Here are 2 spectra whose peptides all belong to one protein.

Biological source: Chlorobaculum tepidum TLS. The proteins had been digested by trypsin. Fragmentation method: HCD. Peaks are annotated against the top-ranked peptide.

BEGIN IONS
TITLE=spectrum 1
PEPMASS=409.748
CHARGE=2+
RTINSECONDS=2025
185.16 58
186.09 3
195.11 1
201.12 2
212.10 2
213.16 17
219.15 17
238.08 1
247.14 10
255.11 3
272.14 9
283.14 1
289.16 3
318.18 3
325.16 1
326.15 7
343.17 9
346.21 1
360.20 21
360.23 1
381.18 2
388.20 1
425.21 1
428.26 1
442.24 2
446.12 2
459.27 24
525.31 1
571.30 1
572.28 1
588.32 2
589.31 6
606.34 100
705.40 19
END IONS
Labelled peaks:
185.16,a2+
186.09,internal AN
213.16,b2+
219.15,internal VF-CO
247.14,internal VF
272.14,y2-NH3+
289.16,y2+
318.18,internal FVA
343.17,y3-NH3+
346.21,internal VFV
360.20,y3+
360.23,b3+
442.24,y4-NH3+
459.27,y4+
589.31,y5-NH3+
606.34,y5+
705.40,y6+
Proposed sequence: IVFVANR - high

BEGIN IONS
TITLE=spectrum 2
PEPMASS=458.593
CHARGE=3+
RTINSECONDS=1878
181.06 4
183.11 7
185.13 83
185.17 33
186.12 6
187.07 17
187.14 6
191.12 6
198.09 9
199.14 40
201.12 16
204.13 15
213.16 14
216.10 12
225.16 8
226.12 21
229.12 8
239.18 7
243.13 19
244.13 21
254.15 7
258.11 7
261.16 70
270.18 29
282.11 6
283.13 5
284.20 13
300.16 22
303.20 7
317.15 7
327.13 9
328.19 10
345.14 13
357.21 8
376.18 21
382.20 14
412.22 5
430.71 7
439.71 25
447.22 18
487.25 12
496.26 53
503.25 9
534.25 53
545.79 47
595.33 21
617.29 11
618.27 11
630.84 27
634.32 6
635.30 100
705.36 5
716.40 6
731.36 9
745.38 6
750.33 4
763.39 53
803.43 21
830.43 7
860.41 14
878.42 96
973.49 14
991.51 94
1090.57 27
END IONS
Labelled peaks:
185.13,b2+
185.17,internal VL-CO
186.12,y2-H2O+
187.07,internal AD
199.14,internal VV
201.12,internal LD-CO
204.13,y2+
213.16,internal VL
229.12,internal LD
244.13,y3-NH3+
261.16,y3+
270.18,internal AVV
284.20,b3+
328.19,internal VLD
357.21,internal LDK
376.18,y4+
382.20,y8++
430.71,y9-H2O++
439.71,y9++
447.22,y5+
487.25,y10-H2O++
496.26,y10++
534.25,y6+
545.79,y11++
595.33,y12++
617.29,y7-H2O+
618.27,y7-NH3+
630.84,y13++
635.30,y7+
745.38,y8-H2O+
763.39,y8+
860.41,y9-H2O+
878.42,y9+
973.49,y10-H2O+
991.51,y10+
1090.57,y11+
Proposed sequence: IAVVLDKTSADGGK - high

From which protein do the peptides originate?
Protein TolB homolog (CT0636, Q8KEQ0).

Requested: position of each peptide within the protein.
IAVVLDKTSADGGK (44-57), IVFVANR (173-179).

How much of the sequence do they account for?
The covered part amounts to 21 of 434 residues (5%).